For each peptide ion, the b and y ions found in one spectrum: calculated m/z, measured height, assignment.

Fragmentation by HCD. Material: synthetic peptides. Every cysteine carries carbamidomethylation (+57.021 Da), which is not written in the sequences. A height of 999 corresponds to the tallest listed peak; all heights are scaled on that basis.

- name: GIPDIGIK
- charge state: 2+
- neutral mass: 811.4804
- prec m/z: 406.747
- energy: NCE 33
# Peak m/z	Intensity	Ion
147.113	239	y1
171.113	49	b2
260.197	9	y2
268.166	10	b3
317.218	384	y3
321.695	705	y6++
383.193	38	b4
496.277	59	b5
545.329	351	y5
642.382	999	y6

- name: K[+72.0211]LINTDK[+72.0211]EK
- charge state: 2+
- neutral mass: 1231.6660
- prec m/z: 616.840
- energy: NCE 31
# Peak m/z	Intensity	Ion
147.113	114	y1
271.171	2	b4++
276.155	72	y2
314.207	616	b2
427.292	233	b3
476.271	195	y3
479.266	1	b7++
541.334	24	b4
591.298	135	y4
642.382	32	b5
692.346	234	y5
757.409	24	b6
806.389	605	y6
919.473	999	y7
957.525	3	b7
1032.557	280	y8

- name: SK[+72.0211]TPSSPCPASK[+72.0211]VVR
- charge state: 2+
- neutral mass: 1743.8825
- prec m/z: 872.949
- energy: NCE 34
# Peak m/z	Intensity	Ion
175.119	923	y1
288.155	722	b2
389.203	999	b3
573.288	100	b5
660.404	106	y5
828.494	819	y7